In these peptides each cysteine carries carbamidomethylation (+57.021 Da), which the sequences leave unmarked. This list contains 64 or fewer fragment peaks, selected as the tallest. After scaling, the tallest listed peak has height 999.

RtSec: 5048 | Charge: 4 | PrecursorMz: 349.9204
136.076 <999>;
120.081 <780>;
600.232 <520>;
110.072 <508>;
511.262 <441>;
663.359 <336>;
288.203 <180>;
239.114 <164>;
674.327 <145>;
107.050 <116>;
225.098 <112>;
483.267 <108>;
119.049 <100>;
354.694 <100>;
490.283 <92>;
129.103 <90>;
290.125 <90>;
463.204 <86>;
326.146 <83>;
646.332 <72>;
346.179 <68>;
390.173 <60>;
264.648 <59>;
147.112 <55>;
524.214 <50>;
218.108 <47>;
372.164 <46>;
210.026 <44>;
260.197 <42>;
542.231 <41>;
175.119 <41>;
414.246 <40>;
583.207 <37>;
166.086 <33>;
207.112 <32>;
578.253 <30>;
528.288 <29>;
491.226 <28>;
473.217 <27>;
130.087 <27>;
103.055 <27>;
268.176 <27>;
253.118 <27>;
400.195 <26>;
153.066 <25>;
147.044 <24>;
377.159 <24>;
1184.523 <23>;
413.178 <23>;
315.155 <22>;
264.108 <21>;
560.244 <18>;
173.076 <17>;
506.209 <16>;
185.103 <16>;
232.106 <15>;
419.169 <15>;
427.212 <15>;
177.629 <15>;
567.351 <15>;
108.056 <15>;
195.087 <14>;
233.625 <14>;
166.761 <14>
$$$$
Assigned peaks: y1 at 166.09, y2 at 253.12, y3 at 390.17, y4 at 491.23, y5 at 578.25, b3 at 414.25, b4 at 528.29, b4^2+ at 264.65, b5^2+ at 346.18, y3-18 at 372.16, y4-18 at 473.22, y5-18 at 560.24, b2-17 at 268.18, b4-17 at 511.26, b5-17 at 674.33, int. HS at 225.10, int. TH at 239.11, int. STH at 326.15, int. REN at 400.20, int. STHS at 413.18, H immonium at 110.07, F immonium at 120.08, Y immonium at 136.08
Sequence: KRENYQSTHSF
P(correct): 99%
Mods: none | Chemical formula: C60H89N19O20 | Mass error: -0.5 ppm | Intensity explained: 59% | Source protein: Hydrogenase/urease maturation factor HypB (hypB, O25560) | Position in protein: 232-242 | Precursor neutral mass: 1395.652 Da

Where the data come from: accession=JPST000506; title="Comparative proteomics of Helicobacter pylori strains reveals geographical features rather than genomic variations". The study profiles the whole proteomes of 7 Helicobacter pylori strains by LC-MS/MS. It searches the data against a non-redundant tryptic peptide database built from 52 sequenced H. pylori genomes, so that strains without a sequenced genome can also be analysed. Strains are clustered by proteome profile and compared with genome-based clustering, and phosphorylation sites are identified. Sample details: organism: Helicobacter pylori. The digestion used trypsin.